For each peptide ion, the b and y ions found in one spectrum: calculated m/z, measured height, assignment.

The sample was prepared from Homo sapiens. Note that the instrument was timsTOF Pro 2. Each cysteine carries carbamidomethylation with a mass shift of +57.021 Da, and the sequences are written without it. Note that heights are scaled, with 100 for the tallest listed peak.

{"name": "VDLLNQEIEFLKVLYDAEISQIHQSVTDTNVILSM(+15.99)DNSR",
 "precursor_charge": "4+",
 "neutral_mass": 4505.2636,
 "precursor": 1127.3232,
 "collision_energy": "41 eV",
 "peak_list": [[741.349, 100, "y(13)(2+)"], [1287.627, 93, "y(23)(2+)"], [1164.568, 86, "y(10)"], [1123.601, 84, "b(19)(2+)"], [1187.587, 73, "y(21)(2+)"], [491.221, 72, "y(4)"], [328.187, 69, "b(3)"], [951.456, 68, "y(8)"], [827.974, 60, "b(14)(2+)"], [1513.298, 47, "b(26)(2+)"], [725.288, 45, "y(6)"], [683.372, 42, "b(6)"], [638.256, 41, "y(5)"], [771.432, 37, "b(13)(2+)"], [812.415, 28, "b(7)"], [1345.140, 10, "y(24)(2+)"], [838.372, 8, "y(7)"]]}

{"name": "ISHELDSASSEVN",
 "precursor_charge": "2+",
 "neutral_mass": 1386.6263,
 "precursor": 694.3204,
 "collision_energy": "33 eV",
 "peak_list": [[853.405, 100, "b(8)"], [782.368, 99, "b(7)"], [448.204, 80, "y(4)"], [940.437, 79, "b(9)"], [1027.469, 56, "b(10)"], [580.309, 42, "b(5)"], [695.336, 41, "b(6)"], [1156.512, 28, "b(11)"], [467.225, 17, "b(4)"], [1255.580, 10, "b(12)"]]}

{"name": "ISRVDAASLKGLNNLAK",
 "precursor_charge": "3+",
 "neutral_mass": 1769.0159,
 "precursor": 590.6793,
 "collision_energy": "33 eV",
 "peak_list": [[729.425, 100, "y(7)"], [913.510, 67, "b(9)"], [857.520, 50, "y(8)"], [720.402, 40, "b(14)(2+)"], [571.320, 24, "b(5)"], [642.357, 22, "b(6)"], [429.264, 18, "y(8)(2+)"], [663.380, 17, "b(13)(2+)"], [445.277, 11, "y(4)"], [776.944, 11, "b(15)(2+)"], [559.320, 11, "y(5)"], [672.404, 7, "y(6)"], [970.604, 7, "y(9)"], [456.293, 6, "b(4)"], [286.164, 6, "b(5)(2+)"], [357.224, 6, "b(3)"], [529.322, 5, "y(10)(2+)"], [1098.627, 5, "b(11)"], [606.359, 5, "b(12)(2+)"], [357.201, 5, "b(7)(2+)"], [1057.636, 5, "y(10)"], [657.872, 5, "y(13)(2+)"], [400.717, 4, "b(8)(2+)"], [707.407, 4, "y(14)(2+)"], [549.817, 3, "b(11)(2+)"], [800.426, 3, "b(8)"], [321.682, 3, "b(6)(2+)"], [564.840, 3, "y(11)(2+)"], [457.259, 3, "b(9)(2+)"], [218.150, 3, "y(2)"], [521.306, 3, "b(10)(2+)"], [713.394, 3, "b(7)"], [812.462, 2, "b(16)(2+)"], [1211.711, 2, "b(12)"], [785.457, 2, "y(15)(2+)"], [336.706, 2, "y(6)(2+)"], [828.973, 2, "y(16)(2+)"], [331.234, 2, "y(3)"], [1128.674, 2, "y(11)"], [1439.797, 1, "b(14)"], [485.806, 1, "y(9)(2+)"], [600.359, 1, "y(12)(2+)"], [1041.605, 1, "b(10)"]]}

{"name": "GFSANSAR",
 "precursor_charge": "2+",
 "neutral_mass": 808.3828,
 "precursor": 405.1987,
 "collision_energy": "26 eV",
 "peak_list": [[605.300, 100, "y(6)"], [518.268, 33, "y(5)"], [333.188, 15, "y(3)"], [447.231, 13, "y(4)"], [292.129, 10, "b(3)"], [752.369, 4, "y(7)"]]}

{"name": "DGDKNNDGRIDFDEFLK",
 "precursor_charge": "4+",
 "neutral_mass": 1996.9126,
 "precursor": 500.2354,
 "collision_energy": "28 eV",
 "peak_list": [[600.766, 100, "b(11)(2+)"], [674.300, 60, "b(12)(2+)"], [416.178, 58, "b(4)"], [677.836, 56, "y(11)(2+)"], [407.265, 56, "y(3)"], [288.083, 50, "b(3)"], [651.335, 50, "y(5)"], [326.171, 39, "y(5)(2+)"], [380.149, 38, "b(7)(2+)"], [731.813, 38, "b(13)(2+)"], [530.221, 36, "b(5)"], [536.308, 35, "y(4)"], [620.322, 35, "y(10)(2+)"], [798.403, 32, "y(6)"], [816.312, 30, "b(8)"], [796.335, 29, "b(14)(2+)"], [759.290, 24, "b(7)"], [1462.619, 6, "b(13)"]]}

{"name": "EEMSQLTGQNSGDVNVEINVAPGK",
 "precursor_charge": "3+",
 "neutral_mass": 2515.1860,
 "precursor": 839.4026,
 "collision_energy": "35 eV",
 "peak_list": [[827.462, 100, "y(8)"], [301.187, 81, "y(3)"], [570.325, 57, "y(11)(2+)"], [1040.573, 52, "y(10)"], [718.308, 43, "b(6)"], [699.865, 38, "y(14)(2+)"], [819.355, 30, "b(7)"], [372.224, 30, "y(4)"], [471.293, 29, "y(5)"], [605.224, 28, "b(5)"], [585.336, 27, "y(6)"], [820.916, 27, "y(16)(2+)"], [520.790, 26, "y(10)(2+)"], [1118.478, 24, "b(10)"], [1254.669, 22, "y(12)"], [899.950, 21, "y(18)(2+)"], [1476.627, 21, "b(14)"], [349.713, 21, "y(7)(2+)"], [876.377, 20, "b(8)"], [477.165, 20, "b(4)"], [1205.510, 20, "b(11)"], [1311.690, 20, "y(13)"], [1004.435, 19, "b(9)"], [756.886, 18, "y(15)(2+)"], [1590.670, 16, "b(15)"], [698.420, 16, "y(7)"], [956.492, 16, "y(19)(2+)"], [849.426, 14, "y(17)(2+)"], [926.531, 13, "y(9)"], [1512.765, 12, "y(15)"], [1377.559, 11, "b(13)"], [390.133, 11, "b(3)"], [1139.642, 7, "y(11)"], [1262.532, 3, "b(12)"]]}

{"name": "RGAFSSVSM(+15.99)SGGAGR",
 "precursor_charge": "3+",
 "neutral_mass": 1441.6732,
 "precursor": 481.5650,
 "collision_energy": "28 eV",
 "peak_list": [[606.299, 100, "b(6)"], [504.252, 96, "y(6)"], [519.267, 51, "b(5)"], [705.368, 49, "b(7)"], [792.400, 37, "b(8)"], [651.288, 34, "y(7)"], [738.320, 34, "y(8)"], [417.220, 33, "y(5)"], [326.148, 25, "y(7)(2+)"], [360.199, 22, "y(4)"], [369.664, 22, "y(8)(2+)"], [606.277, 19, "b(13)(2+)"], [432.235, 19, "b(4)"], [232.140, 16, "y(2)"], [396.704, 16, "b(8)(2+)"], [303.178, 14, "y(3)"], [924.420, 7, "y(10)"], [939.435, 3, "b(9)"]]}

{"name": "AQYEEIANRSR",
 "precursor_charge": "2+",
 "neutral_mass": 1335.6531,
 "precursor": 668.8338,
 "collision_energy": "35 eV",
 "peak_list": [[603.332, 100, "y(5)"], [621.251, 83, "b(5)"], [363.166, 72, "b(3)"], [418.252, 67, "y(3)"], [845.459, 65, "y(7)"], [532.295, 59, "y(4)"], [262.151, 58, "y(2)"], [492.209, 40, "b(4)"], [716.416, 28, "y(6)"], [734.336, 28, "b(6)"], [1162.549, 28, "b(10)"], [1137.565, 27, "y(9)"], [805.373, 26, "b(7)"]]}

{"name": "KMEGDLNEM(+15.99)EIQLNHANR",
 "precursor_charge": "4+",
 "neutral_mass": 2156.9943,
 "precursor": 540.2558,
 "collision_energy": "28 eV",
 "peak_list": [[483.267, 100, "y(8)(2+)"], [362.696, 82, "y(6)(2+)"], [561.234, 65, "b(5)"], [674.318, 55, "b(6)"], [547.789, 53, "y(9)(2+)"], [611.301, 51, "y(5)"], [289.162, 48, "y(2)"], [621.306, 46, "y(10)(2+)"], [685.828, 46, "y(11)(2+)"], [724.385, 46, "y(6)"], [249.133, 44, "y(4)(2+)"], [389.185, 40, "b(3)"], [788.361, 36, "b(7)"], [885.415, 35, "y(15)(2+)"], [360.199, 32, "y(3)"], [917.403, 32, "b(8)"], [965.528, 29, "y(8)"], [852.443, 25, "y(7)"], [497.258, 16, "y(4)"], [1241.606, 16, "y(10)"], [1193.481, 14, "b(10)"], [446.207, 7, "b(4)"], [1094.570, 6, "y(9)"]]}

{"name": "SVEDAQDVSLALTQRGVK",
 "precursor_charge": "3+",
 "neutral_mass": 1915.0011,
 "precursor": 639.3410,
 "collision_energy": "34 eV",
 "peak_list": [[865.458, 100, "y(16)(2+)"], [688.410, 22, "y(6)"], [800.936, 18, "y(15)(2+)"], [743.423, 16, "y(14)(2+)"], [707.904, 13, "y(13)(2+)"], [801.494, 13, "y(7)"], [872.531, 10, "y(8)"], [536.827, 10, "y(10)(2+)"], [1171.716, 7, "y(11)"], [630.273, 7, "b(6)"], [493.311, 6, "y(9)(2+)"], [985.615, 6, "y(9)"], [1072.647, 6, "y(10)"], [459.304, 6, "y(4)"], [586.362, 6, "y(11)(2+)"], [246.181, 5, "y(2)"], [745.300, 5, "b(7)"], [914.992, 5, "y(17)(2+)"], [401.251, 5, "y(7)(2+)"], [643.875, 5, "y(12)(2+)"], [316.150, 5, "b(3)"], [1286.743, 4, "y(12)"], [436.769, 4, "y(8)(2+)"], [431.177, 4, "b(4)"], [931.400, 4, "b(9)"], [303.203, 4, "y(3)"], [587.362, 3, "y(5)"], [502.214, 2, "b(5)"], [1485.838, 1, "y(14)"], [1414.801, 1, "y(13)"]]}